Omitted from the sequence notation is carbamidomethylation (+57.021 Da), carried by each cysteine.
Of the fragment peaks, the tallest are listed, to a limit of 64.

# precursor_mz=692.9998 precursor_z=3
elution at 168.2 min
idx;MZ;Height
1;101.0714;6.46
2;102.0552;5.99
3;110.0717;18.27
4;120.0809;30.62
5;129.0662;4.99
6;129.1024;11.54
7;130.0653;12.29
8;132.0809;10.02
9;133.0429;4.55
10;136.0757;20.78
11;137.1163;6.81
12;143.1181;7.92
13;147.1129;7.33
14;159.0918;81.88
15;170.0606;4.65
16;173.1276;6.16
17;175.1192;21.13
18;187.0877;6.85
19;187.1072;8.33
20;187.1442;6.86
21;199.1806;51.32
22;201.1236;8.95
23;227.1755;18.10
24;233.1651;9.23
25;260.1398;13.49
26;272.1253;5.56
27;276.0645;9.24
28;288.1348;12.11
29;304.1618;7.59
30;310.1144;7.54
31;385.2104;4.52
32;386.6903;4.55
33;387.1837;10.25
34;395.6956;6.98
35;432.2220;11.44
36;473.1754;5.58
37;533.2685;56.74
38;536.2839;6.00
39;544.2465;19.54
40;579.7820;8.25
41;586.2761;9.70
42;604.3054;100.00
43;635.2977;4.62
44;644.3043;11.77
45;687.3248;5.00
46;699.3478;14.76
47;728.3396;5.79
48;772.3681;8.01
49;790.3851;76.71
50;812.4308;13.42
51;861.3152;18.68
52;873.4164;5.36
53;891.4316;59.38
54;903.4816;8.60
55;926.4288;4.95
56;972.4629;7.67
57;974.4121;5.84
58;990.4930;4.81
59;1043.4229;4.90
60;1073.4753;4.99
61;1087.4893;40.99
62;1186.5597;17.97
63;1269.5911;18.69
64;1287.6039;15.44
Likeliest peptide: LIGDHYLCDVTWATQER
Est. probability: 0.99
Close rivals: nothing close
Modifications: only the fixed ones | Formula: C91H137N25O29S | Theoretical neutral mass: 2075.9735 Da | Error: +2.0 ppm | Backbone bonds with an ion: 13 of 16 | Measured neutral mass: 2075.978 Da
Fragment annotation:
mz,ion
604.31,y5
159.09,W immonium
790.39,y6
891.43,y7
533.27,y4
199.18,a2
1087.49,b9
175.12,y1
136.08,Y immonium
544.25,b9^2+
1269.59,b11-H2O
110.07,H immonium
227.18,b2
1186.56,b10
1287.60,b11
699.35,b6
260.14,internal TW-CO
812.43,b7
288.13,internal TW
644.30,b11^2+
432.22,y3
387.18,y6-NH3^2+
276.06,internal CD
201.12,internal VT
772.37,y6-H2O
972.46,b8
304.16,y2
310.11,internal GDH
395.70,y6^2+
101.07,Q immonium
173.13,internal VT-CO
536.28,b5
102.06,E immonium
728.34,b12-H2O^2+
473.18,internal GDHY
873.42,y7-H2O
687.32,prec-NH3^3+
990.49,y8
635.30,b11-H2O^2+
386.69,y6-H2O^2+
133.04,C(cam) immonium

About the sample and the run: Sample: Homo sapiens. Recorded for this sample: material: prostate tissue (FFPE); method: Super-SILAC spike-in, Q Exactive; extract: whole cell protein extract, FASP, SAX fractionated. Fragmentation method: HCD.